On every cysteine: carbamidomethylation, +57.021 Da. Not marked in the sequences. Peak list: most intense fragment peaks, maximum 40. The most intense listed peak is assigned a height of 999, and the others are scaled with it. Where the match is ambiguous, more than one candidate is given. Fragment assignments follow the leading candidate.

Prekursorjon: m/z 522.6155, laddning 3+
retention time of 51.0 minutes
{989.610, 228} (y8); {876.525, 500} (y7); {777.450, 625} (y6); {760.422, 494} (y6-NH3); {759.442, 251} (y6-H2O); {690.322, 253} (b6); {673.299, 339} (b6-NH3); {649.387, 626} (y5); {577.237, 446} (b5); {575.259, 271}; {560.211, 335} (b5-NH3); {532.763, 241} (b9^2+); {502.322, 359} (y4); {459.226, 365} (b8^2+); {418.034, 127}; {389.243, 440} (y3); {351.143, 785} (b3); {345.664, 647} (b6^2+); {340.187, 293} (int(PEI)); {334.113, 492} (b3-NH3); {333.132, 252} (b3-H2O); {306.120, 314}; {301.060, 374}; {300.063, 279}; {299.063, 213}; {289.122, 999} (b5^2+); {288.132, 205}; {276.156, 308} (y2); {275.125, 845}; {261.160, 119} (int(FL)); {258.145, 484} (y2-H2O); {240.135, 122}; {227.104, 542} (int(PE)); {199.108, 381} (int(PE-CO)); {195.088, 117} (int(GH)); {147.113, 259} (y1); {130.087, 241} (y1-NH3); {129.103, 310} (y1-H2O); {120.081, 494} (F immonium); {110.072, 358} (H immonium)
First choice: (ac)-NGHPEIVQFLLEK (high, 99%)
Mods: acetylation on the N-terminus | Error: -0.2 ppm | Share of listed intensity explained: 82% | Backbone bonds with an ion: 9 of 12 | Protein match: NAD-capped RNA hydrolase NUDT12 (NUDT12, Q9BQG2) | Protein positions: 56-68 | Neutral mass: 1564.825 Da | Order not fixed by the main ion series: N1-H3, P4-E5

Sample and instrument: Sampled organism(s): Homo sapiens. Digestion protease: trypsin. Dissociation method: HCD.